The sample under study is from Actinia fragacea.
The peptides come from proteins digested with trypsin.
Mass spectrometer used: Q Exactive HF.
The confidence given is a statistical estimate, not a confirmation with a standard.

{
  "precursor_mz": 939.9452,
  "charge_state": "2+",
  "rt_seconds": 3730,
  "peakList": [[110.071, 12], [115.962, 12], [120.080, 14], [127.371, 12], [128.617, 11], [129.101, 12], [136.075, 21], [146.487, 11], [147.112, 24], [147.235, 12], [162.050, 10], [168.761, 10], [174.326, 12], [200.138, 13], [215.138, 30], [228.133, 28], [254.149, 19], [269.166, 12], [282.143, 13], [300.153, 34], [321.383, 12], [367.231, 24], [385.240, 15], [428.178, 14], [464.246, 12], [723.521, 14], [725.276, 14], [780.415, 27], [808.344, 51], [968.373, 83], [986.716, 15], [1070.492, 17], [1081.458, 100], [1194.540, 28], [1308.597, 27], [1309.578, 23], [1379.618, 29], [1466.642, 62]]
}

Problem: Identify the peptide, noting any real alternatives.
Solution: ELGLSANLLC(cam)GSC(cam)DELK (prob. 0.90)

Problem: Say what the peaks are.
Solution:
| m/z | ion |
|---|---|
| 1081.46 | y9 |
| 968.37 | y8 |
| 1466.64 | y13 |
| 808.34 | y7 |
| 300.15 | b3 |
| 215.14 | a2 |
| 1379.62 | y12 |
| 228.13 | internal NL |
| 1194.54 | y10 |
| 780.42 | b8-H2O |
| 147.11 | y1 |
| 200.14 | internal NL-CO |
| 282.14 | b3-H2O |
| 129.10 | y1-H2O |

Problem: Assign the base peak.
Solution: The peak at m/z 1081.458 is assigned to y9, which represents the last 9 residues (LCGSCDELK), charge 1+.